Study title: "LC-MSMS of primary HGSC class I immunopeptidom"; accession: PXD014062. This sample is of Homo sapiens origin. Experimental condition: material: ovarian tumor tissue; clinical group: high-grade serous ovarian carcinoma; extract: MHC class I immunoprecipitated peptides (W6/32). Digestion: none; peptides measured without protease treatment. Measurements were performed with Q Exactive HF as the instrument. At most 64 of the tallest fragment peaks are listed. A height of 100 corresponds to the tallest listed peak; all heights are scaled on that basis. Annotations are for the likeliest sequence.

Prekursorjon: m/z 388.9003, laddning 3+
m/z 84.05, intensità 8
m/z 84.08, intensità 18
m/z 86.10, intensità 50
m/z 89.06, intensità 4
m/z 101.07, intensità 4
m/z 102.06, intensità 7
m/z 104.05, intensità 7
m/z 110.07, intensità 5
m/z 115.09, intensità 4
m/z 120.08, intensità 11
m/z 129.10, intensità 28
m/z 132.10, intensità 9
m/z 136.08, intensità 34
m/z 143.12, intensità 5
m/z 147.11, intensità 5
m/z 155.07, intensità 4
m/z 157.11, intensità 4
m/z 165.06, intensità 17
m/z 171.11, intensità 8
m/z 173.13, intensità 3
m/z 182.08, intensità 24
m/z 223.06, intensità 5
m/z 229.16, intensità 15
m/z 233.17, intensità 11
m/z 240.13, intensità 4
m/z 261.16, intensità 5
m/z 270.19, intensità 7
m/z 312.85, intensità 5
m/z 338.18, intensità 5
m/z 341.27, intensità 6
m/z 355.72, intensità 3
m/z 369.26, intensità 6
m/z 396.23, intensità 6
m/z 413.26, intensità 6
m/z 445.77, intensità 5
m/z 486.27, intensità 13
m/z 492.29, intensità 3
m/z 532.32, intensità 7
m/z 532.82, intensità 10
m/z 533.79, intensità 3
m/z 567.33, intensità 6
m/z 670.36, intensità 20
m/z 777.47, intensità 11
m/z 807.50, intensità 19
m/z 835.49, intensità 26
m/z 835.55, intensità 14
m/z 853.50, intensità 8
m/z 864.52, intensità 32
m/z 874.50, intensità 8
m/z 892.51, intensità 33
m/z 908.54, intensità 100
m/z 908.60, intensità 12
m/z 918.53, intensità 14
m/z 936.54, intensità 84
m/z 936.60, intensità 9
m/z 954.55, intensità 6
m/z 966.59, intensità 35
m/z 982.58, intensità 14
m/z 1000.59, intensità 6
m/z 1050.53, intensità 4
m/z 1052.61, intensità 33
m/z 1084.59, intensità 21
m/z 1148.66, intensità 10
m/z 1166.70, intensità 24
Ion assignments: imm. Q-NH3 (84.05) | imm. L/I (86.10) | imm. Q (101.07) | y1 (132.10) | a2 (171.11) | y2 (229.16) | y9++ (532.32) | a7 (807.50) | b7 (835.49) | a8 (908.54) | b8-H2O (918.53) | b8 (936.54) | y8 (966.59)
Peptide candidates:
  TPPRRVQTPL - 99%
PTMs: none
Error: +1.4 ppm
Intensity explained: 41%
Backbone bonds with an ion: 5 of 9
Protein match: Septin-9 (SEPTIN9, Q9UHD8)
Protein positions: 42-51